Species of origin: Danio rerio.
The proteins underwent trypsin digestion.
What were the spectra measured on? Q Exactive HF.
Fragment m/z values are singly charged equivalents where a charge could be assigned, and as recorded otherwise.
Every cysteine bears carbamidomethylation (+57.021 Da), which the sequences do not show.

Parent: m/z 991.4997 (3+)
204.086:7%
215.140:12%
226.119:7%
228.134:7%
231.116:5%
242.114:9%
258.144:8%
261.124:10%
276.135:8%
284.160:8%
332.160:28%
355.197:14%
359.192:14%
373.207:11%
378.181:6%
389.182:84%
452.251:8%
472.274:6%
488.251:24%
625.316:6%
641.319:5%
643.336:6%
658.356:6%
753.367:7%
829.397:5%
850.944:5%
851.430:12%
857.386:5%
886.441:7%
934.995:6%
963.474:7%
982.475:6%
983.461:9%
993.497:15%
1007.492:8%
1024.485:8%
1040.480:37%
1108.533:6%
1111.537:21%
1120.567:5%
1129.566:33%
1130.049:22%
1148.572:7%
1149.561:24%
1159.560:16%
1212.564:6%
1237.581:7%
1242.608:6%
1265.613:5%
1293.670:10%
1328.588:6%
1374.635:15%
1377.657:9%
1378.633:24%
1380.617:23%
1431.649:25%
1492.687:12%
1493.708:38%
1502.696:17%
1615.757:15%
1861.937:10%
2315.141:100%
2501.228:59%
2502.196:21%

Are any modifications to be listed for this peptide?
Yes, specifically deamidation on N19.

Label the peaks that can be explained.
y4 = 452.251, y9 = 993.497, y10 = 1108.533, y11 = 1237.581, y12 = 1374.635, y13 = 1431.649, y14 = 1502.696, y15 = 1615.757, y17 = 1861.937, y19^2 = 1024.485, y21^2 = 1129.566, y22 = 2315.141, y23 = 2501.228, b2 = 215.140, b4 = 373.207, b5 = 472.274, b6 = 658.356, y9-18^2 = 488.251, y21-18^2 = 1120.567, y22-17^2 = 1149.561, y23-17^2 = 1242.608, b3-18 = 284.160, b4-18 = 355.197, int. IN = 228.134, int. SAV = 258.144, int. QF = 276.135, int. TSAV = 359.192

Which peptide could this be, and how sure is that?
- ITSAVWGPLGEFVIAGHEN(deam)GEINQFSAK: 98%

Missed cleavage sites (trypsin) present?
There are none.

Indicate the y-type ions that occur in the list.
y4, y9, y10, y11, y12, y13, y14, y15, y17, y19, y21, y22 and y23.

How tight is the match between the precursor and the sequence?
The m/z should be 991.4978 in theory, so the error is +1.9 ppm.

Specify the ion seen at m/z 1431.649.
m/z 1431.649, ion y13, the last 13 residues (GHENGEINQFSAK), charge 1+.